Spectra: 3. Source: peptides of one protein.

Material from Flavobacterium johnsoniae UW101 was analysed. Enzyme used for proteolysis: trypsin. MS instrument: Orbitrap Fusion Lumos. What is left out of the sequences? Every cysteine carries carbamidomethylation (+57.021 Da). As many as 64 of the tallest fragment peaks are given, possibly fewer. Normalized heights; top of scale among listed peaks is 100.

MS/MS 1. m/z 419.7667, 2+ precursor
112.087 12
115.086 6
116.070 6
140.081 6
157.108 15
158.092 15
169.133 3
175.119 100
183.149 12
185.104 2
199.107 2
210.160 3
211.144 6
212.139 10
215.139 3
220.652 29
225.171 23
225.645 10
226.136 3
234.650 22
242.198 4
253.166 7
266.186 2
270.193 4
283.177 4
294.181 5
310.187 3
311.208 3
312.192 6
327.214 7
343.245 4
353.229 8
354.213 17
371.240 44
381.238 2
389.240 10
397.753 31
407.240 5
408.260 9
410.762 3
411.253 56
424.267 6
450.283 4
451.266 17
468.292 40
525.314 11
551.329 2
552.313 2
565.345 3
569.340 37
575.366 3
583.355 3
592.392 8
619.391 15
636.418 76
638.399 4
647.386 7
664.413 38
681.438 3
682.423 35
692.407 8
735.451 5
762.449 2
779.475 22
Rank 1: RITPPVR
Match probability: 0.99
Fragment annotation: 175.12 = y1 | 569.34 = y5 | 682.42 = y6 | 270.19 = b2 | 371.24 = b3 | 468.29 = b4 | 234.65 = b4 2+ | 565.35 = b5 | 283.18 = b5 2+ | 664.41 = b6 | 157.11 = y1-H2O | 158.09 = y1-NH3 | 551.33 = y5-H2O | 552.31 = y5-NH3 | 253.17 = b2-NH3 | 353.23 = b3-H2O | 354.21 = b3-NH3 | 450.28 = b4-H2O | 451.27 = b4-NH3 | 225.65 = b4-H2O 2+ | 226.14 = b4-NH3 2+ | 647.39 = b6-NH3 | 242.20 = a2 | 343.25 = a3 | 636.42 = a6 | 410.76 = precursor-H2O 2+ | 411.25 = precursor-NH3 2+ | 199.11 = internal TP | 215.14 = internal IT | 294.18 = internal PPV | 312.19 = internal ITP | 112.09 = R-NH3 immonium

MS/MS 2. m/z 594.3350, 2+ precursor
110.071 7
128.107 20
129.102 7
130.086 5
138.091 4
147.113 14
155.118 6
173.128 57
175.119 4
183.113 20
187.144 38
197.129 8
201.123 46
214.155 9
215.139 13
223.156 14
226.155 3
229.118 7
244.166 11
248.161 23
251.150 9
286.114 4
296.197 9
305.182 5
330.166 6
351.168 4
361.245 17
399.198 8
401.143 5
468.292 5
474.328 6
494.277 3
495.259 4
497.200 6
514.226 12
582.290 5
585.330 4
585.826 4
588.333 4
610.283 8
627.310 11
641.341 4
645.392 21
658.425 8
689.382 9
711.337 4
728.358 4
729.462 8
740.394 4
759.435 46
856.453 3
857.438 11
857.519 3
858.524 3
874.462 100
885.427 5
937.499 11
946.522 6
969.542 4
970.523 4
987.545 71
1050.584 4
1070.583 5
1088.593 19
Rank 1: VTLDNGNIITK
Match probability: 0.99
Fragment annotation: 147.11 = y1 | 248.16 = y2 | 361.25 = y3 | 474.33 = y4 | 645.39 = y6 | 759.44 = y7 | 874.46 = y8 | 987.55 = y9 | 494.28 = y9 2+ | 1088.59 = y10 | 201.12 = b2 | 129.10 = y1-H2O | 130.09 = y1-NH3 | 856.45 = y8-H2O | 857.44 = y8-NH3 | 969.54 = y9-H2O | 970.52 = y9-NH3 | 1070.58 = y10-H2O | 183.11 = b2-H2O | 296.20 = b3-H2O | 582.29 = b6-H2O | 173.13 = a2 | 585.33 = precursor-H2O 2+ | 585.83 = precursor-NH3 2+ | 187.14 = internal TL-CO | 197.13 = internal TL-H2O | 215.14 = internal TL | 229.12 = internal LD | 286.11 = internal NGN | 330.17 = internal TLD | 399.20 = internal NGNI | 401.14 = internal DNGN

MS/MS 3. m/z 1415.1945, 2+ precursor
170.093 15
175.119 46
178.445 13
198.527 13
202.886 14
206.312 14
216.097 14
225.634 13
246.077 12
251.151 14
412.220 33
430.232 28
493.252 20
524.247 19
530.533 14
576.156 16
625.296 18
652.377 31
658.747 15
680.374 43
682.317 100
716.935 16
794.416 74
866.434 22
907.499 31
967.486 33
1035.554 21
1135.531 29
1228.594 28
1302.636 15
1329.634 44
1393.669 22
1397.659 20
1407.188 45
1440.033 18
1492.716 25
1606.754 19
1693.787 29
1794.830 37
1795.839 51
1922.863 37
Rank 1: LTNTLHNLQTSNYTFNTAIGTFSDR
Match probability: 0.99
Fragment annotation: 175.12 = y1 | 524.25 = y4 | 625.30 = y5 | 682.32 = y6 | 866.43 = y8 | 967.49 = y9 | 1228.59 = y11 | 1329.63 = y12 | 1492.72 = y13 | 1606.75 = y14 | 1693.79 = y15 | 1794.83 = y16 | 430.23 = b4 | 680.37 = b6 | 794.42 = b7 | 907.50 = b8 | 1035.55 = b9 | 1135.53 = y20-NH3 2+ | 412.22 = b4-H2O | 652.38 = a6 | 216.10 = internal TN | 251.15 = internal LH | 493.25 = internal HNLQ | 1795.84 = y16 iso1

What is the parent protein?
T9SS sorting signal type C domain-containing protein (Fjoh_0803, A5FLT3).

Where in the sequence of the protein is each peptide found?
RITPPVR (663-669), LTNTLHNLQTSNYTFNTAIGTFSDR (995-1019), VTLDNGNIITK (1099-1109).

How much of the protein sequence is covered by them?
The covered part amounts to 43 of 1114 residues (4%).